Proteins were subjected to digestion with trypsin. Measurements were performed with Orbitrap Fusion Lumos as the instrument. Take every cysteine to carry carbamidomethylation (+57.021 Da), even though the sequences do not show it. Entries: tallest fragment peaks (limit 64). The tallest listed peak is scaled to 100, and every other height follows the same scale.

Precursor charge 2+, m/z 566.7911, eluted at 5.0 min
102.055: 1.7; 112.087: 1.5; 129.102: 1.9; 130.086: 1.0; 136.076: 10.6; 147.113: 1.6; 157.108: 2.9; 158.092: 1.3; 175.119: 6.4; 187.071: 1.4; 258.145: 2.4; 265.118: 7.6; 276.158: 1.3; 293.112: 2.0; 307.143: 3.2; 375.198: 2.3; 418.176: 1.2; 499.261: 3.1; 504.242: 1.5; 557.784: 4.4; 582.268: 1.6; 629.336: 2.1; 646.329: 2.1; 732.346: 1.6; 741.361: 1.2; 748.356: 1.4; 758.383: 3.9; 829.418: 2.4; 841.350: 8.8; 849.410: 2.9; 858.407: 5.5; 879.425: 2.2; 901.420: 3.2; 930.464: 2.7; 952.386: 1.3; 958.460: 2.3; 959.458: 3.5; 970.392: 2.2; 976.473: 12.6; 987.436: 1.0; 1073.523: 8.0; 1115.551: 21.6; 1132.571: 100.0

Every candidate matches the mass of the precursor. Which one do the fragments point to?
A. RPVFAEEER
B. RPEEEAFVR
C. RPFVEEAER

C, RPFVEEAER. Matched b and y ions per candidate: 5 for A, 4 for B and 10 for C.

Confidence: confident, 99%
Peak assignments:
- 102.055: Imm-E
- 112.087: Imm-R-17
- 157.108: y1-18
- 158.092: y1-17
- 175.119: y1
- 375.198: y3
- 504.242: y4
- 557.784: p-18^2
- 629.336: b5
- 732.346: y6
- 741.361: b6-17
- 758.383: b6
- 829.418: b7
- 879.425: y7
- 930.464: a8
- 958.460: b8
- 976.473: y8
- 1132.571: p